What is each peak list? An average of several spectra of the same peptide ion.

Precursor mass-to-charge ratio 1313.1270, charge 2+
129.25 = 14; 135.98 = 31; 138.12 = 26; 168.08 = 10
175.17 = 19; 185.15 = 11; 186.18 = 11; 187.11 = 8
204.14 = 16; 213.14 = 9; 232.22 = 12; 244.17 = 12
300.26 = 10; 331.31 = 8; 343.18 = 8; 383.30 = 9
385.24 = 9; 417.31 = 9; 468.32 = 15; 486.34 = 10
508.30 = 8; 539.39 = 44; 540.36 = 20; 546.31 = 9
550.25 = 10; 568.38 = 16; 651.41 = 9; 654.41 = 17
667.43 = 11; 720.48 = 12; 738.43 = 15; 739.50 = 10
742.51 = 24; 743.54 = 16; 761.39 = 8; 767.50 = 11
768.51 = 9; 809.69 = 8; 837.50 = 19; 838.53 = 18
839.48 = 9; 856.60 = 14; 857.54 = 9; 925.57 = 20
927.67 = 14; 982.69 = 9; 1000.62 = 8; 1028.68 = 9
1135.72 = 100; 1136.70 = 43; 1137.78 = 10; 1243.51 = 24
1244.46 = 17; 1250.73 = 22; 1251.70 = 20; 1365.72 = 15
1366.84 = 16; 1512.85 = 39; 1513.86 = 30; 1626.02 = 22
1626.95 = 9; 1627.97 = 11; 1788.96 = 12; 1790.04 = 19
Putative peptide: AVYSDSDVYIFDDPLSALDAHVGR (confidence 99%)
Monoisotopic mass: 2624.2395 Da
Share of listed intensity explained: 59%
Order not shown by the fragments: A1-D7, P14-L15
Peak labels:
| m/z | ion |
|---|---|
| 135.98 | Imm-Y |
| 175.17 | y1+ |
| 232.22 | y2+ |
| 331.31 | y3+ |
| 468.32 | y4+ |
| 508.30 | a5+ |
| 539.39 | y5+ |
| 540.36 | y5+ isotope |
| 654.41 | y6+ |
| 720.48 | b7-H2O+ |
| 738.43 | b7+ |
| 767.50 | y7+ |
| 837.50 | b8+ |
| 838.53 | y8+ |
| 839.48 | y8+ isotope |
| 925.57 | y9+ |
| 1000.62 | b9+ |
| 1135.72 | y11+ |
| 1136.70 | y11+ isotope |
| 1250.73 | y12+ |
| 1251.70 | y12+ isotope |
| 1365.72 | y13+ |
| 1366.84 | y13+ isotope |
| 1512.85 | y14+ |
| 1513.86 | y14+ isotope |
| 1626.02 | y15+ |
| 1626.95 | y15+ isotope |
| 1788.96 | y16+ |

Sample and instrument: Sample organism: Zea mays. Fragment ions were generated by HCD. Fragment m/z values are accurate only to about 0.5.